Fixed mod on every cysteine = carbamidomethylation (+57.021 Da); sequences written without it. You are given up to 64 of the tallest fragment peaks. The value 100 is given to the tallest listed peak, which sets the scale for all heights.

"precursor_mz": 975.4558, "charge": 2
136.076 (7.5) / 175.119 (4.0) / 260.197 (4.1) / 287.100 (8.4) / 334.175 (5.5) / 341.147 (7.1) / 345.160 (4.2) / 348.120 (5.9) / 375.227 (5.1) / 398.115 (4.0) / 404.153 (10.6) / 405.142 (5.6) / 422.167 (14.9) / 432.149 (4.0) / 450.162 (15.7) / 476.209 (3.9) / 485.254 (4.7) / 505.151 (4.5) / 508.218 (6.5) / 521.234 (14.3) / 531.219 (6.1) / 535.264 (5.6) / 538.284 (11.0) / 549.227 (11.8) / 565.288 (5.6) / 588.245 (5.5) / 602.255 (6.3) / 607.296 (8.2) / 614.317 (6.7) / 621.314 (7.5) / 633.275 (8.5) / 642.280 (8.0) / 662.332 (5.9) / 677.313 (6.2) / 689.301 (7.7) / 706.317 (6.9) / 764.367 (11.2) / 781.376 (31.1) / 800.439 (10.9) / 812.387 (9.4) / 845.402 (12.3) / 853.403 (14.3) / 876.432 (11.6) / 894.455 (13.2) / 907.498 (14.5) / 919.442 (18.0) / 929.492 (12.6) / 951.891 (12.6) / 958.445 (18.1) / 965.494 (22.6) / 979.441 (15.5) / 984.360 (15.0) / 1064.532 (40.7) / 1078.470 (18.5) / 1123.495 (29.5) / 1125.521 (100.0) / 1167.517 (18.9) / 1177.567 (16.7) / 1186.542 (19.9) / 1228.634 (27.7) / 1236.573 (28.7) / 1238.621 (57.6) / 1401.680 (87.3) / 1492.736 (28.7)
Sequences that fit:
1) DGGGYVYICALNEYDIK	0.99
Modified residues: only the fixed ones | Elemental formula: C87H128N20O29S | Theoretical neutral mass: 1948.8877 Da | Mass error: +4.8 ppm | Matched intensity: 44% | From protein: Eukaryotic translation initiation factor 3 subunit 7 (TGVEG_317720B, V4YY60) | Protein positions: 124-140 | Measured neutral mass: 1948.897 Da | Stretches of unproven order: D1-G4, N12-E13, I16-K17
Fragment annotation: 260.197 -> y2; 375.227 -> y3; 538.284 -> y4; 781.376 -> y6; 894.455 -> y7; 965.494 -> y8; 1125.521 -> y9; 1238.621 -> y10; 1401.680 -> y11; 287.100 -> b4; 450.162 -> b5; 549.227 -> b6; 876.432 -> y7-H2O; 432.149 -> b5-H2O; 531.219 -> b6-H2O; 422.167 -> a5; 521.234 -> a6; 345.160 -> internal-ICA; 136.076 -> immonium Y

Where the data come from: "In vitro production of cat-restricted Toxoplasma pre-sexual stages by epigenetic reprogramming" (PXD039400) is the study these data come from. The study covers Homo sapiens and Toxoplasma gondii RH. Sample conditions: strain: RH AP2XII-1 mAID / AP2XI-2 mAID; material: infected human foreskin fibroblast cells; genotype: AP2XII-1 and AP2XI-2 conditional double knockdown (auxin-inducible degron); treatment: indole-3-acetic acid (AP2 depletion); time: 48 h; medium: DMEM with 10% fetal bovine serum. Enzymatic digestion was performed using trypsin. These spectra were measured on Q Exactive HF.